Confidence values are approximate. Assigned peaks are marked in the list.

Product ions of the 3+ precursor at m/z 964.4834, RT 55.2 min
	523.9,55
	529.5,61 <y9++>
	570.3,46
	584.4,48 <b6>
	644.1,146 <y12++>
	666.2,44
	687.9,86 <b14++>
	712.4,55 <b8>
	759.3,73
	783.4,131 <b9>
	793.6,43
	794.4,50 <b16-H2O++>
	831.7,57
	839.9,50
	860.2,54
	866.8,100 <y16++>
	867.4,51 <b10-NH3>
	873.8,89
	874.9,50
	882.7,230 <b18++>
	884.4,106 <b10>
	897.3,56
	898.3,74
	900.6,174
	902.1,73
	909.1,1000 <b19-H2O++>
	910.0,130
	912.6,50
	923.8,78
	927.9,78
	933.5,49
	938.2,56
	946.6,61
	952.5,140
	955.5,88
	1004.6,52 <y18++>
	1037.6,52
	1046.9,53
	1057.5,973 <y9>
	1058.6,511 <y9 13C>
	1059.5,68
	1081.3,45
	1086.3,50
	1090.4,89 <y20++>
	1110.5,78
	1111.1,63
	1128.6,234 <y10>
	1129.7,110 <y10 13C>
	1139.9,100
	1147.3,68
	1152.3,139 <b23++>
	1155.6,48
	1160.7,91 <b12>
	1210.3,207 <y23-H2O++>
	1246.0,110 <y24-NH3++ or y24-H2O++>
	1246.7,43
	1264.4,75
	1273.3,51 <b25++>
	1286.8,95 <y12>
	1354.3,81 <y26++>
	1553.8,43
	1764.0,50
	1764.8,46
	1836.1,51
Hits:
1. AIAQAEAGATYIDVC[+57.0215]AGTAPEIELESLK (prob. 0.90)
Molecular formula: C125H203N31O45S; Theoretical neutral mass: 2890.4270 Da; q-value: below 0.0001; Source protein: Methylcorrinoid:tetrahydrofolate methyltransferase (mtqA, P0DX08); Organism: Eubacterium limosum

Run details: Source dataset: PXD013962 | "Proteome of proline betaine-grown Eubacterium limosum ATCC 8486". Organism of origin: Eubacterium limosum. The study asks which enzymes let the human gut acetogen Eubacterium limosum demethylate proline betaine to N-methyl proline. Cells grown on defined medium with proline betaine were profiled by proteomics, and the proteomes were compared with lactate-grown cells to find the proline betaine:tetrahydrofolate methyltransferase system. Anaerobic cultures harvested at OD600 0.45; cryogrinding, RIPA and urea/thiourea lysis, TCA precipitation, trypsin digestion; 2D LC (high-pH C18, 8 fractions, then low-pH C18) on Orbitrap Fusion with CID/ETD ion-trap MS2. Recorded for this sample: strain: ATCC 8486; material: cells; medium: defined medium with 50 mM proline betaine; treatment: growth substrate proline betaine. Digested with trypsin. Run on Orbitrap Fusion. Fragment m/z values are accurate only to about 0.5.